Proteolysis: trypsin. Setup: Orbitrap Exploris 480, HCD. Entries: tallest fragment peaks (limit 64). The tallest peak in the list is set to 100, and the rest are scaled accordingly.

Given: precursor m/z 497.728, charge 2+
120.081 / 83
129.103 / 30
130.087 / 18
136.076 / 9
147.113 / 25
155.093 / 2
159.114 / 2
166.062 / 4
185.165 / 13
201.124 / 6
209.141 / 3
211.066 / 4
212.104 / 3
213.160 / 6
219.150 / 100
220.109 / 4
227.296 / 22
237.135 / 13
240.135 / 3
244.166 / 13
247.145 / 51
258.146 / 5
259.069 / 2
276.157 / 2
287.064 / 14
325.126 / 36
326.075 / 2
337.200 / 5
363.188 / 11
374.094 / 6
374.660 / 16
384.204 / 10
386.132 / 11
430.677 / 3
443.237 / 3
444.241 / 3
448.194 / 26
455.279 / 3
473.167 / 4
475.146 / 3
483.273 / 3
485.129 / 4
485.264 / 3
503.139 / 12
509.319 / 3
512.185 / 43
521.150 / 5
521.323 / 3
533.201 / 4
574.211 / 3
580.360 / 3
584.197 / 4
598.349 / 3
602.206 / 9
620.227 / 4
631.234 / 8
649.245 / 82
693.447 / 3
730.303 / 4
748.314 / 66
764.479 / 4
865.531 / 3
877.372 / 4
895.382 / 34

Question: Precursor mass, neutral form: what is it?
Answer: Computed: 993.441 Da. Method: (m/z − 1.00728) × 2.

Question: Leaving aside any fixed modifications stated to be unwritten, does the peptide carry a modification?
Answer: Yes, modified as follows: methylthio (MMTS) blocking on C5.

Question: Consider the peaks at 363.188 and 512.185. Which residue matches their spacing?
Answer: The spacing of 148.997 matches cysteine (C) with methylthio (MMTS) blocking, whose residue mass is 148.997.

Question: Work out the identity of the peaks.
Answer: 147.11 [y1] | 276.16 [y2] | 363.19 [y3] | 512.19 [y4] | 649.25 [y5] | 325.13 [y5(2+)] | 748.31 [y6] | 374.66 [y6(2+)] | 895.38 [y7] | 448.19 [y7(2+)] | 247.15 [b2] | 483.27 [b4] | 129.10 [y1-18] | 130.09 [y1-17] | 258.15 [y2-18] | 631.23 [y5-18] | 730.30 [y6-18] | 877.37 [y7-18] | 219.15 [a2] | 455.28 [a4] | 209.14 [int. VH-28] | 237.14 [int. VH] | 259.07 [int. HC[+45.9877]-28] | 287.06 [int. HC[+45.9877]] | 374.09 [int. HC[+45.9877]S] | 384.20 [int. FVH] | 386.13 [int. VHC[+45.9877]] | 473.17 [int. VHC[+45.9877]S] | 503.14 [int. HC[+45.9877]SE] | 533.20 [int. FVHC[+45.9877]] | 120.08 [immonium F]

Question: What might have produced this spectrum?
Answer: VFVHC[+45.9877]SEK
Match confidence: very strong, 99%